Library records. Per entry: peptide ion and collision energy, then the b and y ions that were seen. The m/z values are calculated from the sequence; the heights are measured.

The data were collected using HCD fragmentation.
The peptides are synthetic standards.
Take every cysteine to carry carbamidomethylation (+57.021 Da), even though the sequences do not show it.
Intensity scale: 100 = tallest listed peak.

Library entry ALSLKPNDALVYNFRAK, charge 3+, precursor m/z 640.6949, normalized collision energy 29
147.113 Th / 4 = y1
185.128 Th / 19 = b2
218.150 Th / 2 = y2
272.160 Th / 10 = b3
318.185 Th / 3 = y5^2
374.251 Th / 3 = y3
385.245 Th / 2 = b4
399.716 Th / 21 = y6^2
420.235 Th / 12 = b8^2
449.251 Th / 20 = y7^2
455.753 Th / 12 = b9^2
505.793 Th / 8 = y8^2
512.295 Th / 7 = b10^2
513.340 Th / 3 = b5
521.319 Th / 10 = y4
541.311 Th / 5 = y9^2
561.830 Th / 2 = b11^2
635.362 Th / 40 = y5
655.846 Th / 1 = y11^2
704.373 Th / 50 = y12^2
724.435 Th / 1 = b7
768.420 Th / 23 = y13^2
798.426 Th / 100 = y6
824.962 Th / 7 = y14^2
839.462 Th / 23 = b8
851.967 Th / 2 = b15^2
868.478 Th / 41 = y15^2
887.486 Th / 3 = b16^2
897.494 Th / 44 = y7
910.499 Th / 51 = b9
925.020 Th / 2 = y16^2
1010.578 Th / 12 = y8
1023.583 Th / 39 = b10
1081.615 Th / 4 = y9
1122.652 Th / 9 = b11
1407.738 Th / 8 = y12

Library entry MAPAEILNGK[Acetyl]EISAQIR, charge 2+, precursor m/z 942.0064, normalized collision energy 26
175.119 Th / 6 = y1
203.085 Th / 3 = b2
288.203 Th / 5 = y2
300.138 Th / 3 = b3
371.175 Th / 3 = b4
416.262 Th / 6 = y3
487.299 Th / 8 = y4
500.217 Th / 11 = b5
574.331 Th / 23 = y5
613.301 Th / 16 = b6
687.415 Th / 11 = y6
726.385 Th / 9 = b7
816.457 Th / 16 = y7
840.428 Th / 3 = b8
840.968 Th / 100 = y15^2
876.486 Th / 4 = y16^2
897.450 Th / 3 = b9
986.563 Th / 8 = y8
1043.584 Th / 32 = y9
1067.555 Th / 2 = b10
1157.627 Th / 46 = y10
1196.598 Th / 3 = b11
1270.711 Th / 43 = y11
1309.682 Th / 3 = b12
1383.795 Th / 17 = y12
1512.838 Th / 7 = y13
1583.875 Th / 3 = y14
1680.928 Th / 1 = y15

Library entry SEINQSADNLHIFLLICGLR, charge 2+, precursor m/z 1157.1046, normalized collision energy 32
175.119 Th / 53 = y1
217.082 Th / 19 = b2
330.166 Th / 13 = b3
345.224 Th / 12 = y3
444.209 Th / 11 = b4
505.255 Th / 55 = y4
572.267 Th / 17 = b5
618.339 Th / 75 = y5
731.423 Th / 60 = y6
792.440 Th / 14 = y13^2
844.507 Th / 41 = y7
871.475 Th / 15 = y15^2
991.576 Th / 100 = y8
1049.067 Th / 23 = y18^2
1104.660 Th / 21 = y9
1209.549 Th / 43 = b11
1241.719 Th / 70 = y10
1468.846 Th / 22 = y12
1695.870 Th / 13 = b15

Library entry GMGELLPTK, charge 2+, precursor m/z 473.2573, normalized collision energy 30
147.113 Th / 11 = y1
189.069 Th / 21 = b2
246.091 Th / 8 = b3
248.160 Th / 6 = y2
345.213 Th / 90 = y3
375.133 Th / 4 = b4
444.747 Th / 2 = y8^2
458.297 Th / 19 = y4
571.381 Th / 18 = y5
700.424 Th / 9 = y6
757.445 Th / 100 = y7

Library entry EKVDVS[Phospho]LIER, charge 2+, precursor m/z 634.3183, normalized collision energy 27
175.119 Th / 37 = y1
258.145 Th / 33 = b2
304.162 Th / 29 = y2
357.213 Th / 74 = b3
417.246 Th / 19 = y3
472.240 Th / 26 = b4
530.330 Th / 26 = y4
569.797 Th / 42 = y9^2
571.309 Th / 13 = b5
697.328 Th / 66 = y5
796.396 Th / 19 = y6
911.423 Th / 72 = y7
964.475 Th / 7 = b8
1010.492 Th / 100 = y8

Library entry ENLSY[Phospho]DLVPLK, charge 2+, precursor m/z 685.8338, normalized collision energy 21
147.113 Th / 3 = y1
244.093 Th / 13 = b2
260.197 Th / 1 = y2
357.177 Th / 7 = b3
357.250 Th / 100 = y3
444.209 Th / 2 = b4
456.318 Th / 8 = y4
507.749 Th / 6 = y8^2
564.291 Th / 14 = y9^2
569.402 Th / 2 = y5
621.312 Th / 2 = y10^2
684.429 Th / 7 = y6
915.350 Th / 3 = b7
927.459 Th / 12 = y7
1014.491 Th / 31 = y8
1127.575 Th / 10 = y9